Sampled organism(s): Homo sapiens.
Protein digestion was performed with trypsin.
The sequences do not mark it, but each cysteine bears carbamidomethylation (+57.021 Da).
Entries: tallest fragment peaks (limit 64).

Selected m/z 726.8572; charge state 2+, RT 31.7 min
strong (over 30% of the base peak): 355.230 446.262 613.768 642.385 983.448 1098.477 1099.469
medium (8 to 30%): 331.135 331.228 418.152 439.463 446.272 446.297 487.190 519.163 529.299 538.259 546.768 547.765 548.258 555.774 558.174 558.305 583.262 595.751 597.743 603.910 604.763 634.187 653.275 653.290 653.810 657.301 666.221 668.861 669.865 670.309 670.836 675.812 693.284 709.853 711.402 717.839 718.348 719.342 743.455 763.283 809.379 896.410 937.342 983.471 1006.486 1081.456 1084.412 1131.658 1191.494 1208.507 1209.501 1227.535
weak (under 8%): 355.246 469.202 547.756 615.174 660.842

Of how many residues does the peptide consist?
Residues: 13.

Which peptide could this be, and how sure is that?
#1 LLQDSSS[+79.9663]PVDLAK - 0.99

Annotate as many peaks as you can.
  331.23 y3
  446.26 y4
  642.39 y6
  809.38 y7
  896.41 y8
  983.45 y9
  1098.48 y10
  613.77 y11++
  670.31 y12++
  355.23 b3
  711.40 y7-H3PO4
  1081.46 y10-NH3
  1208.51 y11-H2O
  1209.50 y11-NH3
  604.76 y11-H2O++
  717.84 p-H2O++
  718.35 p-NH3++

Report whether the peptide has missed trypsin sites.
There are none.

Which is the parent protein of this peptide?
Nuclear receptor coactivator 2 (NCOA2, Q15596), residues 693 to 705.